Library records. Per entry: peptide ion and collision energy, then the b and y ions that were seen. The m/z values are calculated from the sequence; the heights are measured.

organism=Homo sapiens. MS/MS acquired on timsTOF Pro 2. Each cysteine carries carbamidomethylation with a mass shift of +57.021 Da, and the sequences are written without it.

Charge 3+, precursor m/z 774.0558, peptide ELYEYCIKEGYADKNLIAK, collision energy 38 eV
<pre>
243.134 455 "b2+"
406.197 462 "b3+"
444.318 482 "y4+"
518.295 806 "y9++"
546.806 675 "y10++"
558.361 365 "y5+"
643.292 999 "b10++"
675.375 765 "y12++"
686.456 365 "y6+"
731.917 551 "y13++"
801.483 179 "y7+"
811.932 400 "y14++"
872.520 510 "y8+"
893.464 393 "y15++"
957.985 324 "y16++"
1039.517 827 "y17++"
1052.009 648 "b17++"
1092.605 503 "y10+"
1096.059 393 "y18++"
1221.647 331 "y11+"
1462.826 62 "y13+"
</pre>

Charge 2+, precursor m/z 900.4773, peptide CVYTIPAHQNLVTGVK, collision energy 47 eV
<pre>
260.106 999 "b2+"
404.250 972 "y4+"
423.170 714 "b3+"
524.217 696 "b4+"
637.301 633 "b5+"
730.446 232 "y7+"
858.504 446 "y8+"
942.450 535 "b8+"
995.563 544 "y9+"
1066.600 321 "y10+"
1070.509 268 "b9+"
1163.653 856 "y11+"
1184.552 277 "b10+"
1276.737 616 "y12+"
1396.704 428 "b12+"
1540.848 250 "y14+"
</pre>

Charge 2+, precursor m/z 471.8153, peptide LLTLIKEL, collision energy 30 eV
<pre>
227.175 649 "b2+"
389.239 999 "y3+"
441.307 609 "b4+"
502.324 729 "y4+"
615.408 609 "y5+"
716.455 869 "y6+"
811.529 769 "b7+"
829.539 689 "y7+"
</pre>

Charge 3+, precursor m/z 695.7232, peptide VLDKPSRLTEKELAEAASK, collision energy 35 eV
<pre>
328.187 506 "b3+"
376.219 616 "y4+"
456.282 344 "b4+"
505.262 681 "y5+"
538.285 882 "y10++"
576.299 441 "y6+"
634.372 681 "b11++"
645.351 597 "y12++"
698.893 402 "b12++"
815.444 999 "y15++"
818.425 169 "y8+"
855.475 298 "b15++"
879.491 422 "y16++"
926.512 519 "b17++"
937.005 396 "y17++"
946.520 285 "y9+"
993.547 266 "y18++"
1010.599 234 "b9+"
1075.563 149 "y10+"
1139.642 331 "b10+"
</pre>

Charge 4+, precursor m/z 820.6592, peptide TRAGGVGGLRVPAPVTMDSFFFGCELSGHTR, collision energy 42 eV
<pre>
400.206 697 "y7++"
413.226 342 "y3+"
470.247 268 "y4+"
480.222 519 "y8++"
512.804 308 "b11++"
557.279 959 "y5+"
561.331 537 "b12++"
582.267 999 "y10++"
596.849 394 "b13++"
655.801 565 "y11++"
670.363 440 "y6+"
694.910 440 "b15++"
745.434 457 "b16++"
769.432 131 "b9+"
772.851 685 "y13++"
799.406 263 "y7+"
810.954 582 "b17++"
868.467 988 "b18++"
911.983 285 "b19++"
959.436 263 "y8+"
985.517 828 "b20++"
1016.458 371 "y9+"
1059.052 879 "b21++"
1128.514 365 "y20++"
1132.586 514 "b22++"
1161.097 320 "b23++"
1163.526 451 "y10+"
1305.633 354 "b25++"
1310.595 337 "y11+"
</pre>

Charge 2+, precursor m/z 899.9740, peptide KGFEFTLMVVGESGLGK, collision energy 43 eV
<pre>
333.192 999 "b3+"
374.240 776 "y4+"
461.272 658 "y5+"
462.235 635 "b4+"
609.303 740 "b5+"
647.336 447 "y7+"
746.404 106 "y8+"
823.435 658 "b7+"
845.473 588 "y9+"
976.513 118 "y10+"
1053.544 717 "b9+"
1089.597 658 "y11+"
1152.612 588 "b10+"
1190.645 576 "y12+"
1209.634 705 "b11+"
1337.713 811 "y13+"
1338.676 881 "b12+"
1595.814 505 "b15+"
1613.824 529 "y15+"
</pre>

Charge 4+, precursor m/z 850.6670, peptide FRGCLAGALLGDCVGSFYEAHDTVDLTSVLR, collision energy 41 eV
<pre>
288.203 775 "y2+"
417.208 573 "b8++"
473.750 790 "b9++"
530.292 658 "b10++"
559.806 519 "y10++"
628.336 558 "y11++"
634.313 542 "b5+"
696.332 325 "b13++"
705.350 519 "b6+"
762.372 426 "b7+"
803.462 681 "y7+"
809.907 720 "y14++"
833.409 496 "b8+"
883.441 395 "y15++"
926.957 743 "y16++"
946.493 658 "b9+"
955.468 775 "y17++"
1005.002 596 "y18++"
1059.577 310 "b10+"
1085.018 589 "y19++"
1116.598 77 "b11+"
1118.605 178 "y10+"
1142.531 999 "y20++"
1171.042 573 "y21++"
1227.584 496 "y22++"
1255.664 147 "y11+"
1284.126 550 "y23++"
1326.701 395 "y12+"
1391.656 77 "b13+"
1455.744 93 "y13+"
</pre>

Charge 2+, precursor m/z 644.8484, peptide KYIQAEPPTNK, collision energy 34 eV
<pre>
261.156 690 "y2+"
362.203 641 "y3+"
405.250 788 "b3+"
459.256 512 "y4+"
556.309 999 "y5+"
604.345 390 "b5+"
685.352 479 "y6+"
733.388 179 "b6+"
756.389 503 "y7+"
830.441 414 "b7+"
884.447 609 "y8+"
927.493 162 "b8+"
997.531 715 "y9+"
1142.584 479 "b10+"
1160.595 674 "y10+"
</pre>

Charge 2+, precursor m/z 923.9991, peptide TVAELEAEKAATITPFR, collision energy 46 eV
<pre>
520.288 756 "y4+"
643.330 918 "b6+"
734.420 904 "y6+"
805.457 472 "y7+"
876.494 364 "y8+"
1004.589 742 "y9+"
1113.579 999 "b11+"
1133.631 783 "y10+"
1204.668 648 "y11+"
1333.711 122 "y12+"
</pre>

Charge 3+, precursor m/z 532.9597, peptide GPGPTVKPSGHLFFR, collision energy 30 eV
<pre>
322.187 337 "y2+"
360.203 414 "y5++"
410.203 182 "b5+"
469.256 287 "y3+"
480.756 999 "y8++"
508.270 370 "b11++"
509.272 414 "b6+"
544.804 497 "y9++"
564.812 348 "b12++"
582.340 166 "y4+"
594.338 486 "y10++"
644.862 662 "y11++"
693.388 348 "y12++"
719.399 342 "y5+"
721.899 568 "y13++"
776.420 105 "y6+"
863.452 281 "y7+"
960.505 911 "y8+"
1088.600 265 "y9+"
1187.668 364 "y10+"
</pre>

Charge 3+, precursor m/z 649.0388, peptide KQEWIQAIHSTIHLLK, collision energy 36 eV
<pre>
260.197 430 "y2+"
373.281 370 "y3+"
386.203 255 "b3+"
407.216 999 "b6++"
474.785 500 "y8++"
566.846 390 "y10++"
572.283 150 "b4+"
611.322 515 "b10++"
623.424 595 "y5+"
630.875 365 "y11++"
661.846 150 "b11++"
685.367 320 "b5+"
687.417 295 "y12++"
718.388 410 "b12++"
724.472 190 "y6+"
780.456 285 "y13++"
786.918 515 "b13++"
811.504 210 "y7+"
813.425 170 "b6+"
843.460 155 "b14++"
844.978 355 "y14++"
884.462 385 "b7+"
900.002 345 "b15++"
909.007 435 "y15++"
948.562 455 "y8+"
997.547 195 "b8+"
1061.647 300 "y9+"
1132.684 235 "y10+"
1134.605 180 "b9+"
1260.742 235 "y11+"
1373.826 120 "y12+"
</pre>

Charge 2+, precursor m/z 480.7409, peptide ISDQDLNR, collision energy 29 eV
<pre>
316.150 436 "b3+"
402.246 510 "y3+"
517.273 503 "y4+"
645.331 416 "y5+"
760.358 744 "y6+"
847.390 999 "y7+"
</pre>

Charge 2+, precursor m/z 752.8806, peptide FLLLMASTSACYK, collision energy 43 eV
<pre>
261.160 412 "b2+"
374.244 922 "b3+"
470.207 300 "y3+"
487.328 293 "b4+"
541.244 999 "y4+"
628.276 335 "y5+"
689.405 280 "b6+"
729.324 475 "y6+"
816.356 496 "y7+"
887.393 887 "y8+"
1018.433 643 "y9+"
1131.517 321 "y10+"
1244.601 168 "y11+"
</pre>